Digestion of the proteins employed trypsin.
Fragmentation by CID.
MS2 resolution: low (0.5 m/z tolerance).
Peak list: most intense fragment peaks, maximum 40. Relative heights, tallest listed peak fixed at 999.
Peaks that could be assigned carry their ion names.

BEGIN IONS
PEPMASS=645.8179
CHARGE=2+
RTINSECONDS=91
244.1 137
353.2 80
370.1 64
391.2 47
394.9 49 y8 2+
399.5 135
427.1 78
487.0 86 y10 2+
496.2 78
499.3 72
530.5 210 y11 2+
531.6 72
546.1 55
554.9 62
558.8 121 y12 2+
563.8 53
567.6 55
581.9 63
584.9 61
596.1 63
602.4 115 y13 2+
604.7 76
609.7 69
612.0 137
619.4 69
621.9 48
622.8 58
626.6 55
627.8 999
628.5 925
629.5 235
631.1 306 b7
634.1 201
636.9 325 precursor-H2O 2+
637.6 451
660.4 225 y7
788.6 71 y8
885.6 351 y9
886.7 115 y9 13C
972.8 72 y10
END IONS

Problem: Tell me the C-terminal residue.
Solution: Lysine, i.e. K.

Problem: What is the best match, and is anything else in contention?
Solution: SSGSSPKPSGSGQK
How sure: confident
Not ruled out: none

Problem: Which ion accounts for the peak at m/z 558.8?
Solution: The peak at m/z 558.8 comes from y12 2+, that is, the last 12 residues (GSSPKPSGSGQK), charge 2+.

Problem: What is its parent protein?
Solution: DUF7802 domain-containing protein (A0A8W8HU70), residues 426 to 439; number of other genes with the same peptide: 1.